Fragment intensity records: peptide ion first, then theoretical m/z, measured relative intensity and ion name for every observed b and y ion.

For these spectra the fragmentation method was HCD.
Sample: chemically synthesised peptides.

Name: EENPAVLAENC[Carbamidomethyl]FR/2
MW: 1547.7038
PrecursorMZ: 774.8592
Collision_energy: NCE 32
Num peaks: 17
175.119 810 y1
259.092 217 b2
373.135 254 b3
470.188 88 b4
482.218 101 y3
540.269 112 y9++
588.795 147 y10++
596.261 173 y4
640.294 126 b6
645.817 47 y11++
725.304 223 y5
796.341 483 y6
909.425 999 y7
953.457 44 b9
1008.493 271 y8
1079.530 160 y9
1176.583 485 y10

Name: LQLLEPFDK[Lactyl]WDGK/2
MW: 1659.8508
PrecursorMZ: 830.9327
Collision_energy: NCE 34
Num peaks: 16
147.113 24 y1
204.134 75 y2
242.150 999 b2
319.161 73 y3
355.234 424 b3
468.318 31 b4
505.241 189 y4
532.756 36 y8++
597.361 17 b5
705.357 196 y5
820.384 113 y6
967.452 60 y7
1064.505 899 y8
1193.547 185 y9
1306.631 166 y10
1419.715 155 y11

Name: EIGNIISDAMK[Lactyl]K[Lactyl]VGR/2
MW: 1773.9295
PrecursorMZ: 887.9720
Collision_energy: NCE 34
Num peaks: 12
175.119 860 y1
232.140 256 y2
243.134 194 b2
300.155 295 b3
414.198 128 b4
531.325 155 y4
933.519 186 y7
1048.546 218 y8
1135.578 999 y9
1248.662 666 y10
1361.746 102 y11
1532.810 117 y13

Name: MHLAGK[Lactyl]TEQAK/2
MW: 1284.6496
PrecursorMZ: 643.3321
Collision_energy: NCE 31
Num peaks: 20
147.113 226 y1
218.150 104 y2
269.107 999 b2
346.208 72 y3
382.191 479 b3
453.228 60 b4
475.251 16 y4
510.249 29 b5
570.279 19 b10++
576.299 100 y5
577.812 155 y10++
710.365 41 b6
776.415 68 y6
811.413 33 b7
833.436 231 y7
904.473 358 y8
1017.557 410 y9
1068.514 36 b9
1139.551 41 b10
1154.616 49 y10

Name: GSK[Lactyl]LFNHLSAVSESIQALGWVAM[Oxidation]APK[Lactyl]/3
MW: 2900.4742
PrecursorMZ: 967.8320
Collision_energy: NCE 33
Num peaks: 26
110.071 51 y1++
173.092 40 b3++
345.177 284 b3
458.261 80 b4
528.777 52 b9++
564.296 73 b10++
605.329 56 b5
613.830 121 b11++
657.346 110 b12++
765.383 52 b14++
838.422 51 y15++
856.431 259 b7
885.955 97 b16++
921.473 131 b17++
947.466 66 y8
969.515 395 b8
1056.547 264 b9
1060.550 63 y9
1127.584 691 b10
1184.618 83 b22++
1226.653 999 b11
1313.685 188 b12
1442.727 154 b13
1529.759 228 b14
1642.844 140 b15
1955.023 60 b18

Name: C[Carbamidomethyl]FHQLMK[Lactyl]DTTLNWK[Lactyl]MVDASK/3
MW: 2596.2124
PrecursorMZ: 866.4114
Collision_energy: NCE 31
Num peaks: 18
147.113 999 y1
234.145 123 y2
305.182 131 y3
420.209 246 y4
519.277 55 y5
573.224 10 b4
575.782 70 y9++
650.318 502 y6
686.308 123 b5
733.371 13 y12++
850.434 161 y7
1036.513 85 y8
1145.564 33 y18++
1147.026 27 b17++
1150.556 229 y9
1226.061 95 b19++
1364.688 141 y11
1465.736 20 y12

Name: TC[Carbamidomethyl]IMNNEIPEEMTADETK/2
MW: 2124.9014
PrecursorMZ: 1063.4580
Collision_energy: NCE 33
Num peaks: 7
262.086 301 b2
375.170 129 b3
492.230 97 y4
563.267 169 y5
664.315 146 y6
1150.493 999 y10
1263.577 126 y11

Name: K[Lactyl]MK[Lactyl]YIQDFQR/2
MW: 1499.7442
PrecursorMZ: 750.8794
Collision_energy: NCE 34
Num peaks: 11
175.119 999 y1
332.164 82 b2
450.246 135 y3
532.280 150 b3
565.273 100 y4
693.331 109 y5
695.343 72 b4
806.416 137 y6
808.427 177 b5
969.479 301 y7
1169.595 123 y8

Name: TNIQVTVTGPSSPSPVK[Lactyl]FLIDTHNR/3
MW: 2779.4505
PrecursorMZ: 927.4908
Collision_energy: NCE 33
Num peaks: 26
175.119 458 y1
216.098 999 b2
289.162 142 y2
329.182 495 b3
426.221 86 y3
457.241 212 b4
527.268 589 y4
556.309 182 b5
642.295 469 y5
657.357 142 b6
706.388 203 y11++
755.379 174 y6
798.431 140 y13++
841.947 64 y14++
868.464 338 y7
933.989 112 y16++
962.500 123 y17++
1013.024 61 y18++
1015.532 537 y8
1185.611 71 b12
1215.648 434 y9
1411.769 457 y11
1498.801 135 y12
1595.854 470 y13
1682.886 82 y14
1769.918 59 y15

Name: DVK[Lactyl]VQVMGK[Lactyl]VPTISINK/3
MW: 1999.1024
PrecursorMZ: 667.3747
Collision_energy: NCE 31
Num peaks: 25
131.081 10 y2++
147.113 62 y1
261.156 171 y2
321.676 27 b5++
374.240 67 y3
386.732 376 y7++
415.219 460 b3
436.266 11 y8++
461.272 175 y4
514.287 271 b4
565.300 18 b9++
574.356 118 y5
642.346 116 b5
675.404 179 y6
741.414 301 b6
772.456 999 y7
871.525 81 y8
872.455 78 b7
929.476 63 b8
1071.641 16 y9
1128.662 156 y10
1129.592 67 b9
1228.661 8 b10
1259.703 17 y11
1486.830 3 y13

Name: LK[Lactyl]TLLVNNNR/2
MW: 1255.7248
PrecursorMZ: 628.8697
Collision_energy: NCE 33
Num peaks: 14
175.119 62 y1
289.162 17 y2
314.207 247 b2
403.205 29 y3
415.255 156 b3
517.248 177 y4
528.339 27 b4
572.328 9 y9++
616.316 300 y5
641.423 6 b5
729.400 333 y6
842.484 303 y7
943.532 999 y8
1143.648 38 y9

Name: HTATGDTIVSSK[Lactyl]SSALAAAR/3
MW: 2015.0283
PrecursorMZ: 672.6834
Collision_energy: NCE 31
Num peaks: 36
175.119 345 y1
239.114 79 b2
246.156 137 y2
310.151 72 b3
317.193 200 y3
342.651 69 b7++
388.230 319 y4
399.193 177 b8++
411.199 13 b4
448.727 105 b9++
468.220 34 b5
473.769 39 y9++
492.243 72 b10++
501.314 204 y5
517.285 40 y10++
535.759 39 b11++
560.801 13 y11++
572.352 184 y6
583.247 97 b6
610.336 37 y12++
659.383 309 y7
679.333 27 b13++
684.295 507 b7
717.402 20 y14++
746.416 999 y8
758.368 30 b15++
797.379 384 b8
896.447 298 b9
921.466 77 b19++
946.532 195 y9
983.479 109 b10
1033.564 213 y10
1070.511 97 b11
1120.596 383 y11
1219.664 83 y12
1515.729 6 b15